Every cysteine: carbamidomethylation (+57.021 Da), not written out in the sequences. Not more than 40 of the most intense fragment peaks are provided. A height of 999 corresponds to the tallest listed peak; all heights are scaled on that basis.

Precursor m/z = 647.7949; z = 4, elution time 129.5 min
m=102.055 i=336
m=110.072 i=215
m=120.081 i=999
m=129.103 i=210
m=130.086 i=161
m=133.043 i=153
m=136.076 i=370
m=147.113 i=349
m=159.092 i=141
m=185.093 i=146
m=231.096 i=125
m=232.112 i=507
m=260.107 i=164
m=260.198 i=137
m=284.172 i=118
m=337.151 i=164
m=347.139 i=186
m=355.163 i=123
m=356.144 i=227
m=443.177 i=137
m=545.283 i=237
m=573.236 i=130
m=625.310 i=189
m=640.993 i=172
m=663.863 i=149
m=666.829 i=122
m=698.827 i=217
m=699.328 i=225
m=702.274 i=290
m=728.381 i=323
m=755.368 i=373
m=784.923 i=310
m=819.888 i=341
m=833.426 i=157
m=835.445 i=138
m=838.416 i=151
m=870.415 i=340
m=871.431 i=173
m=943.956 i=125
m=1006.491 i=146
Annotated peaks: 120.081: F immonium | 232.112: a(2) | 755.368: y(11)^2 | 136.076: Y immonium | 147.113: y(1) | 819.888: y(12)^2 | 870.415: y(13)^2 | 102.055: E immonium | 702.274: b(6) | 356.144: int(PEE) | 699.328: y(10)^2 isotope | 698.827: y(10)^2 | 110.072: H immonium | 129.103: y(1)-H2O | 625.310: y(9)^2 | 347.139: b(3) | 260.107: b(2) | 130.086: y(1)-NH3 | 133.043: a(1) | 838.416: y(13)-CH4SO^2 | 185.093: int(SP) | 443.177: int(SPEE) | 573.236: b(5) | 943.956: y(14)^2 | 231.096: int(TE) | 666.829: y(10)-CH4SO^2 | 284.172: y(2)
Candidates:
  CVSPEEFTEIM(ox)NQREQFYHK (0.99)
Modified residues: oxidation on M11 | Formula: C112H166N30O37S2 | Theoretical neutral mass: 2587.1472 Da | Precursor neutral mass: 2587.150 Da

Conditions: The biological material was derived from Homo sapiens. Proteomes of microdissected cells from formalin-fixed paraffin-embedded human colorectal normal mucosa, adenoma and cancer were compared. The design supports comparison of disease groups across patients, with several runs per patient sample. Experimental condition: material: colorectal tissue, microdissected cells (FFPE); clinical group: normal mucosa. The enzyme used for digestion was trypsin. Fragment ions were generated by HCD.